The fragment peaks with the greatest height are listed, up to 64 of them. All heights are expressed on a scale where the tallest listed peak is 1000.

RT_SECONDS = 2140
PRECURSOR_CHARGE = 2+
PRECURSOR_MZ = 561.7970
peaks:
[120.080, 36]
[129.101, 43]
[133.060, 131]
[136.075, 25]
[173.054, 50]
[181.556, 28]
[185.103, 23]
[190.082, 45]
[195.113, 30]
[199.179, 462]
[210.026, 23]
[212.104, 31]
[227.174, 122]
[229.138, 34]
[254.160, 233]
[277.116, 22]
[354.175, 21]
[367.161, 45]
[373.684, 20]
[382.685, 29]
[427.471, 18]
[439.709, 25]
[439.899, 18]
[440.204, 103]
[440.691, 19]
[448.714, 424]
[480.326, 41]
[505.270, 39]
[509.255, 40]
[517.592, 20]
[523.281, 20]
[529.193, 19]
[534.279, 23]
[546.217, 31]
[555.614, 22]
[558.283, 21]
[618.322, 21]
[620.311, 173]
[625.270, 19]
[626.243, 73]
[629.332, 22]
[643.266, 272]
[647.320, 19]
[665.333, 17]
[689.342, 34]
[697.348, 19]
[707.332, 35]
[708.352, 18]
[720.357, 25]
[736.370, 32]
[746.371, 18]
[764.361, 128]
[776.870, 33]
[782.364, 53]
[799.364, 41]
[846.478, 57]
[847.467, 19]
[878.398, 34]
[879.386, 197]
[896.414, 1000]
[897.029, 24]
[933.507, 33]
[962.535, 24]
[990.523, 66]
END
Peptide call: LLPRPPGDSGN
Estimated probability: 0.99
Modifications: none; Monoisotopic mass: 1121.5829 Da; Mass error: -3.1 ppm; Intensity explained: 78%; Bond coverage: 7 of 10; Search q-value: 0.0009; Measured neutral mass: 1121.579 Da
Fragment ions:
133.060,y1
190.082,y2
277.116,y3
546.217,y6
643.266,y7
799.364,y8
896.414,y9
448.714,y9 2+
227.174,b2
480.326,b4
846.478,b8
933.507,b9
990.523,b10
173.054,y2-NH3
529.193,y6-NH3
626.243,y7-NH3
878.398,y9-H2O
879.386,y9-NH3
439.709,y9-H2O 2+
440.204,y9-NH3 2+
199.179,a2
962.535,a10
195.113,internal PP
254.160,internal PR
367.161,internal PPGD
620.311,internal PRPPGD

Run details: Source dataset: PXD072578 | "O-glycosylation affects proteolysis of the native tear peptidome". Organism of origin: Homo sapiens. Endogenous (native) tear fluid peptides were profiled to characterise circulating O-glycopeptides and how O-glycan proximity affects proteolytic cleavage. Tear fluid from two individual donors and one pooled sample was analysed label-free without enzymatic digestion. Sample details: material: tear fluid; extract: endogenous peptides (10 kDa filtrate). Keep in mind that nobody digested this sample with a protease before measuring it. Which instrument and fragmentation? Orbitrap Eclipse and HCD.